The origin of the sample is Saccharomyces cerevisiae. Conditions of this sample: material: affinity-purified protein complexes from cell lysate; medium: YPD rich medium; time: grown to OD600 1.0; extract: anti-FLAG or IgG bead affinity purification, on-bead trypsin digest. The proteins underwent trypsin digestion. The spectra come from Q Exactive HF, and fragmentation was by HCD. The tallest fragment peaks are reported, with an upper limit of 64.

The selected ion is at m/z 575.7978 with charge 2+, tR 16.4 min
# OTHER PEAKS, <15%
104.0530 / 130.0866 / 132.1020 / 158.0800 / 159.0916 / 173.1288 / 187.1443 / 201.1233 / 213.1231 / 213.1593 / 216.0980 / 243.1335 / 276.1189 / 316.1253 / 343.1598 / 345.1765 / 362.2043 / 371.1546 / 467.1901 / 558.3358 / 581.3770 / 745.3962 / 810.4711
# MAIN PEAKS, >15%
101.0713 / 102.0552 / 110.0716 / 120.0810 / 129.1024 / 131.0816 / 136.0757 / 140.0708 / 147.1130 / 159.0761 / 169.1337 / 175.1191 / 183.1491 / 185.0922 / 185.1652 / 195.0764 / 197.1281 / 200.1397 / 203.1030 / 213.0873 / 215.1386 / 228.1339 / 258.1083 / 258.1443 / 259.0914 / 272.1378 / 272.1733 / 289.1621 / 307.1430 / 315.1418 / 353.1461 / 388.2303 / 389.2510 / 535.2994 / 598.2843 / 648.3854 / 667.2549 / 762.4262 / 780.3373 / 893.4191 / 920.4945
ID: ETGTNLFVNR [confident, 99%]
Modifications: none | Elemental formula: C49H79N15O17 | Calculated mass: 1149.5778 Da | Mass error: +2.8 ppm | Backbone bonds with an ion: 7 of 9 | Protein match: Clathrin heavy chain (CHC1, P22137) | Location: 294-303 | Measured neutral mass: 1149.581 Da | Termini: one end was not made by the enzyme | Order not shown by the fragments: E1-T2, G3-T4
Peak labels: 102.0552: a1; 120.0810: Imm-F; 175.1191: y1; 203.1030: a2; 213.0873: b2-H2O; 272.1378: y2-NH3; 289.1621: y2; 371.1546: b4-H2O; 388.2303: y3; 535.2994: y4; 598.2843: b6-H2O; 648.3854: y5; 745.3962: y6-NH3; 762.4262: y6; 920.4945: y8